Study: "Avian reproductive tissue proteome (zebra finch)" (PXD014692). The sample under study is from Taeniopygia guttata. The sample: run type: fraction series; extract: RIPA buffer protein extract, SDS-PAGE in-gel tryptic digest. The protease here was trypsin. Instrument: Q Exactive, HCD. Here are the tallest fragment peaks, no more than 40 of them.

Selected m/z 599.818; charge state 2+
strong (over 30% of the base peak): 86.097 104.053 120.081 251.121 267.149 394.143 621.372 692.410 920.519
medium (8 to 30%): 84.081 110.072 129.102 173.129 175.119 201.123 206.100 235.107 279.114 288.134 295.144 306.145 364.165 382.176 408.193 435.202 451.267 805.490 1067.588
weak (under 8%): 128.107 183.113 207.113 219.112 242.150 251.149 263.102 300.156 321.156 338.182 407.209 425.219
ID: MFDLAGIIYR
Estimated confidence: 99%
Elemental formula: C56H87N13O14S
Explained intensity: 68%
Bonds covered: 8 of 9
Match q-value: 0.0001
Neutral mass: 1197.621 Da
Order not shown by the fragments: G6-I7
Ion assignments: 86.097 = imm(L/I) | 104.053 = imm(M) | 120.081 = imm(F) | 175.119 = y1 | 235.107 = internal FD-28 | 242.150 = internal LAG | 251.121 = a2 | 263.102 = internal FD | 279.114 = b2 | 300.156 = internal DLA | 321.156 = y2-17 | 338.182 = y2 | 394.143 = b3 | 451.267 = y3 | 621.372 = y5 | 692.410 = y6 | 805.490 = y7 | 920.519 = y8 | 1067.588 = y9